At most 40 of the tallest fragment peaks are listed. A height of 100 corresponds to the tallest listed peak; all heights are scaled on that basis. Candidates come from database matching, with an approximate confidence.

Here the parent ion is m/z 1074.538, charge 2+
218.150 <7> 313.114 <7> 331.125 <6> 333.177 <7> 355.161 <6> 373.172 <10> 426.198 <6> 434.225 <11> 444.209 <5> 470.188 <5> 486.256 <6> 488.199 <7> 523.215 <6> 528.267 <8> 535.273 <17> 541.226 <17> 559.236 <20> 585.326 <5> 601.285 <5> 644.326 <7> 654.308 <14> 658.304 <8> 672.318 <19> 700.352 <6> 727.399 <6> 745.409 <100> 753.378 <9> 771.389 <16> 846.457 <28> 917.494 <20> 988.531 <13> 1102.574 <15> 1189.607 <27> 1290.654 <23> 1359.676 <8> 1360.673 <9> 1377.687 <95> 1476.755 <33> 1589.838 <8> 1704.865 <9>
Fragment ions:
218.150: y2+
313.114: b4-H2O+
331.125: b4+
333.177: y3+
373.172: int(DGSL)
426.198: b5-H2O+
434.225: y4+
444.209: b5+
528.267: int(PLTTD)
535.273: y5+
541.226: b6-H2O+
559.236: b6+
644.326: a7+
654.308: b7-H2O+
672.318: b7+
727.399: y7-H2O+
745.409: y7+
753.378: b8-H2O+
771.389: b8+
846.457: y8+
917.494: y9+
988.531: y10+
1102.574: y11+
1189.607: y12+
1290.654: y13+
1359.676: y14-H2O+
1360.673: y14-H2O+ 13C
1377.687: y14+
1476.755: y15+
1589.838: y16+
1704.865: y17+
Best hit: ADGSLDLVSTSNAATPLTTDAK (very strong)
Theoretical neutral mass: 2147.0594 Da; Bonds covered: 16 of 21; Species: Cupriavidus necator; Measured neutral mass: 2147.061 Da; Order taken from the database: A1-S4, P16-L17, A21-K22

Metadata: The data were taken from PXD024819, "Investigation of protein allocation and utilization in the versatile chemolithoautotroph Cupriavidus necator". Sampled organism(s): Cupriavidus necator H16. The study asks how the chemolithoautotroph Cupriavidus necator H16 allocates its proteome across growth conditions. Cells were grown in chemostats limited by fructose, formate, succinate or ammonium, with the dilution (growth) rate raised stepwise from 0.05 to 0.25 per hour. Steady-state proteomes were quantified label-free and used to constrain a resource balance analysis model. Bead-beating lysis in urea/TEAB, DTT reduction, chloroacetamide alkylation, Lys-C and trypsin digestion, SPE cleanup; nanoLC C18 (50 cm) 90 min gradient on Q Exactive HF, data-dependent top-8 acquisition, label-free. Digestion was done with trypsin. Instrument: Q Exactive HF; fragmentation: HCD.